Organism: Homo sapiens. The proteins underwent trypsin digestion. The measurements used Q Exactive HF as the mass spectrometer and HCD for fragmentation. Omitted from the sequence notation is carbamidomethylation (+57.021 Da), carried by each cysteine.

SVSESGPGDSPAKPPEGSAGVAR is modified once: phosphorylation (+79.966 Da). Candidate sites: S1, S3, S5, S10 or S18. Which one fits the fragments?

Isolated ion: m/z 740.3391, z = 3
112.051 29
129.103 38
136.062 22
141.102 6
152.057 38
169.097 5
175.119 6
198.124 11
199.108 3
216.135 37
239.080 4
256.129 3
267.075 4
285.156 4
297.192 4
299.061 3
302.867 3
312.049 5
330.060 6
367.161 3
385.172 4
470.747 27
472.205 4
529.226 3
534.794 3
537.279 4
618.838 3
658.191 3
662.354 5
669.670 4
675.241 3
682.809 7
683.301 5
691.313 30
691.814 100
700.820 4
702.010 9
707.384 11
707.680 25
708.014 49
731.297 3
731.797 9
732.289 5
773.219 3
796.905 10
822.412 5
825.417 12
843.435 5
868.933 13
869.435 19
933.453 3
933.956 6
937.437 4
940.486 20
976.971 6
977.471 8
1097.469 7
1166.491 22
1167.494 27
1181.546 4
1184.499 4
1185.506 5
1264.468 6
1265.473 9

S1 fits b2 at 267.075 and y21^2 at 976.971; the alternative, S3, fails to. There is a fit between b2 at 267.075, y19^2 at 868.933 and y21^2 at 976.971 and S1, and none between b2 at 267.075, y19^2 at 868.933 and y21^2 at 976.971 and S5. It is S1, and not S10, that fits y17^2 at 796.905, y19^2 at 868.933 and y21^2 at 976.971. The modified residue is S1: S[+79.9663]VSESGPGDSPAKPPEGSAGVAR.

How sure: confident, 99%
Fragment assignments:
mz,ion
169.097,b2-H3PO4
175.119,y1
239.080,a2
256.129,b3-H3PO4
267.075,b2
297.192,int PAK
385.172,b4-H3PO4
470.747,y10^2
472.205,b5-H3PO4
529.226,b6-H3PO4
534.794,y11^2
618.838,y13^2
662.354,y14^2
683.301,b8-H3PO4
707.680,precursor-H3PO4^3
708.014,precursor-H3PO4^3 M+1
796.905,y17^2
825.417,y18^2
843.435,y9
868.933,y19^2
869.435,y19^2 M+1
933.453,y20^2
940.486,y10
976.971,y21^2
977.471,y21^2 M+1
1181.546,b13-H3PO4